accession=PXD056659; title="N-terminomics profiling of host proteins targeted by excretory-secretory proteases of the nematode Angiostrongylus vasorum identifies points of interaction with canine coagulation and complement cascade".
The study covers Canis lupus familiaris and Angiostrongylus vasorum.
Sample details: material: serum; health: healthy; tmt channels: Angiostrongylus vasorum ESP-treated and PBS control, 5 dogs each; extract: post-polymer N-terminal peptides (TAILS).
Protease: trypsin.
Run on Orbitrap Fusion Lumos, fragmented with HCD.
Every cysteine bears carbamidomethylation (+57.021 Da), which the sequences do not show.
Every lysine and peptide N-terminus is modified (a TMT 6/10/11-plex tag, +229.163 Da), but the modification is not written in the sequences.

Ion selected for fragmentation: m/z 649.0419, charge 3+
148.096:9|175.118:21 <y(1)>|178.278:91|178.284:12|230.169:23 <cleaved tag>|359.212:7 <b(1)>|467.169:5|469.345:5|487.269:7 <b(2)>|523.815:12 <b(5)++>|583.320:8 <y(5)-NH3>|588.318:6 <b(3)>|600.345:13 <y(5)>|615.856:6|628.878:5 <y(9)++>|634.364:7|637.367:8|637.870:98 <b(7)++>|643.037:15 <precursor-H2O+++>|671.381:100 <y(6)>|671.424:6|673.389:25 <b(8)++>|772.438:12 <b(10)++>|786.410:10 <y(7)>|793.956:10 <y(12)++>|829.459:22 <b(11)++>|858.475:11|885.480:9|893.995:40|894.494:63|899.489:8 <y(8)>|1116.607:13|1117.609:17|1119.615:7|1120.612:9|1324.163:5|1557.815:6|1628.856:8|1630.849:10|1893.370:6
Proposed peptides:
* EQTTKLDAPTNLR, 99%
Molecular formula: C78[13C]8H147N21[15N]2O27 | Matched intensity: 53% | Backbone bonds with an ion: 11 of 12 | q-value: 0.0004 | Precursor neutral mass: 1944.104 Da | Peptide ends: one end was not made by the enzyme | Order not shown by the fragments: P9-T10